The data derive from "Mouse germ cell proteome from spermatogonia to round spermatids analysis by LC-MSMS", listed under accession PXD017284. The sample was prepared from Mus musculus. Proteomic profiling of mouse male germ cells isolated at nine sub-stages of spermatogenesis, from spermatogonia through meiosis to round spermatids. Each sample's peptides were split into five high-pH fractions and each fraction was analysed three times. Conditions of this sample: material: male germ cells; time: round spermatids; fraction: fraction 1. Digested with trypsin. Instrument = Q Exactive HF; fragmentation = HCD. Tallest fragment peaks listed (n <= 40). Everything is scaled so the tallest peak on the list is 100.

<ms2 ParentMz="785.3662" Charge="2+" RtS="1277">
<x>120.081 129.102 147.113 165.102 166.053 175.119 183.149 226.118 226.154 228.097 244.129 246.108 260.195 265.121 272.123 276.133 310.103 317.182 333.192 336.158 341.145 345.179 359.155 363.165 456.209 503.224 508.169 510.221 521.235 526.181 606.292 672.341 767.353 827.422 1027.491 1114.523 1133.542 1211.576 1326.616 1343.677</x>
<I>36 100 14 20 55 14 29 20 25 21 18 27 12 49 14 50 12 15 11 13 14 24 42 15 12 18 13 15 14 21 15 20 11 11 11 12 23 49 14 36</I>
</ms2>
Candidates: {"DKDPSAEAANTHWK": "confident"}
Molecular formula: C67H100N20O24; Calculated mass: 1568.7219 Da; Mass error: -2.6 ppm; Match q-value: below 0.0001; From protein: Rab3 GTPase-activating protein non-catalytic subunit (Rab3gap2, Q8BMG7); Organism: Mus musculus; Neutral mass: 1568.718 Da
Peak identities: y1 147.113 | y2 333.192 | y7 827.422 | y9 1027.491 | y10 1114.523 | y11 1211.576 | y11^2 606.292 | y12 1326.616 | b2 244.129 | b3 359.155 | b4 456.209 | y1-H2O 129.102 | b2-H2O 226.118 | b3-H2O 341.145 | internal AEA 272.123